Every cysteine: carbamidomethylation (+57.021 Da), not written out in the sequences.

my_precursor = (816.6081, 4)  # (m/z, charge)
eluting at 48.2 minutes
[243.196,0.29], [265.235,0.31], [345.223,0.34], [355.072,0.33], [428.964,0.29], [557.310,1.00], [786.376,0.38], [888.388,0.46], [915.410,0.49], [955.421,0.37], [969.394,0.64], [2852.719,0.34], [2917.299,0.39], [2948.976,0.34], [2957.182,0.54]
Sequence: HDGTSSSFRPSFNNDGCAPTNVENDPDAVR (prob. 0.60); or anything else (prob. 0.40)
Neutral mass: 3262.403 Da
Annotation: 345.22: y3; 557.31: y5; 786.38: y7; 915.41: y8; 969.39: b18++

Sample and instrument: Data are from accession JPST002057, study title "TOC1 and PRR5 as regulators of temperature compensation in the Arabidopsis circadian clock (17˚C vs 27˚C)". In terms of species, the sample is from Arabidopsis thaliana. The study asks how the Arabidopsis circadian clock keeps a near-24 h period across ambient temperatures, focusing on the clock repressors TOC1 and PRR5 and their temperature-dependent ubiquitination and degradation by the E3 ligase LKP2. Protease used: trypsin. Acquisition details: instrument Orbitrap Exploris 480, fragmentation HCD.